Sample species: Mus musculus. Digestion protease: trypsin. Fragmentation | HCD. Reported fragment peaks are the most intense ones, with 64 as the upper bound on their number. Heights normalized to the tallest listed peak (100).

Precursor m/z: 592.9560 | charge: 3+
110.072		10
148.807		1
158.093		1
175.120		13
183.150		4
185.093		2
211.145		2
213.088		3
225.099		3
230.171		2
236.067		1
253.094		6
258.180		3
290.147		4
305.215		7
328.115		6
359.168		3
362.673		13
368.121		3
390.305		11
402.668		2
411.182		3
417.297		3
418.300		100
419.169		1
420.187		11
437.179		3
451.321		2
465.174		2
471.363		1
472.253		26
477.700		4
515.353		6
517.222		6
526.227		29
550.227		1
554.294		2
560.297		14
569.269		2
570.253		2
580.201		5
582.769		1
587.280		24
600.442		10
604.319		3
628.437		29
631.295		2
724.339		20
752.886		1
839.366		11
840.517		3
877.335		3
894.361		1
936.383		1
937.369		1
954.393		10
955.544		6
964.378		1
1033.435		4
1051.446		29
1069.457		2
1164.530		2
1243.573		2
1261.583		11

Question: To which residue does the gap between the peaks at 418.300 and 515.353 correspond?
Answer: Delta = 97.053; match: proline (P) (residue mass 97.053).

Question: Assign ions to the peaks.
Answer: 175.120 [y1]; 290.147 [y2]; 418.300 [b1]; 515.353 [b2]; 628.437 [b3]; 840.517 [b5]; 955.544 [b6]; 604.319 [b8++]; 158.093 [y1-NH3]; 359.168 [y3-H3PO4]; 472.253 [y4-H3PO4]; 724.339 [y6-H3PO4]; 362.673 [y6-H3PO4++]; 839.366 [y7-H3PO4]; 420.187 [y7-H3PO4++]; 954.393 [y8-H3PO4]; 477.700 [y8-H3PO4++]; 1051.446 [y9-H3PO4]; 526.227 [y9-H3PO4++]; 1164.530 [y10-H3PO4]; 582.769 [y10-H3PO4++]; 1261.583 [y11-H3PO4]; 631.295 [y11-H3PO4++]; 752.886 [b11-H3PO4++]; 390.305 [a1]; 600.442 [a3]; 560.297 [prec-H3PO4+++]; 587.280 [prec-NH3+++]; 183.150 [internal-PL-CO]; 185.093 [internal-PD-CO]; 211.145 [internal-PL]; 213.088 [internal-PD]; 225.099 [internal-DH-CO]; 253.094 [internal-DH]; 328.115 [internal-PDD]; 368.121 [internal-DDH]; 465.174 [internal-PDDH]; 580.201 [internal-PDDHD]; 110.072 [H immonium]; 305.215 [cleaved tag]

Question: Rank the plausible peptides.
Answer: [TMTpro]-LPLPDDHDLS[Phospho]DR [high, 99%]

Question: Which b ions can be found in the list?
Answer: b1, b2, b3, b5, b6 and b8.

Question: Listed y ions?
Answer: y1 and y2.

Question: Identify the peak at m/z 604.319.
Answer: m/z 604.319 is b8++: the first 8 residues (LPLPDDHD), charge 2+.